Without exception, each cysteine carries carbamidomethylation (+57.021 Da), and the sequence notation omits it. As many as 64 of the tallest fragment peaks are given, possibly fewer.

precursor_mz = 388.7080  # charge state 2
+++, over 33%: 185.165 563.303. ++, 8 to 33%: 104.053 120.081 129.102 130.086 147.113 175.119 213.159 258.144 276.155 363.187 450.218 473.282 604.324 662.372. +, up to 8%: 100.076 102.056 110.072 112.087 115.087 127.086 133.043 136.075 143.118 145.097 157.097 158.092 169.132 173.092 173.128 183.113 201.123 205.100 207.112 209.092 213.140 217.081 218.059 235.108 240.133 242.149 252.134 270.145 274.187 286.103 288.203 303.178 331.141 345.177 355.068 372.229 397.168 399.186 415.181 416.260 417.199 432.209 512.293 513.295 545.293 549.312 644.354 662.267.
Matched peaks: y5 at 473.282; y6 at 604.324; y1 at 175.119; imm(M) at 104.053; a2 at 145.097; y3 at 303.178; b2 at 173.092; y4 at 416.260; y1-NH3 at 158.092; imm(R-NH3) at 112.087
First choice: ATMGLAGR - 98%
Formula: C31H57N11O10S
Monoisotopic mass: 775.4011 Da
Error: +0.5 ppm
Bonds covered: 5 of 7
Protein's organism: Homo sapiens
Measured neutral mass: 775.401 Da

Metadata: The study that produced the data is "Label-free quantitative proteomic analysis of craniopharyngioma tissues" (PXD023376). Biological source: Homo sapiens. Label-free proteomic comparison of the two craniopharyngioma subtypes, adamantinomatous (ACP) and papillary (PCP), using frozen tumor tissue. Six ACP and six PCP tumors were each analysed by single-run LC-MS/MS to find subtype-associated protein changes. The enzyme used for digestion was trypsin. The mass spectrometer used was Q Exactive Plus, with HCD as the fragmentation method.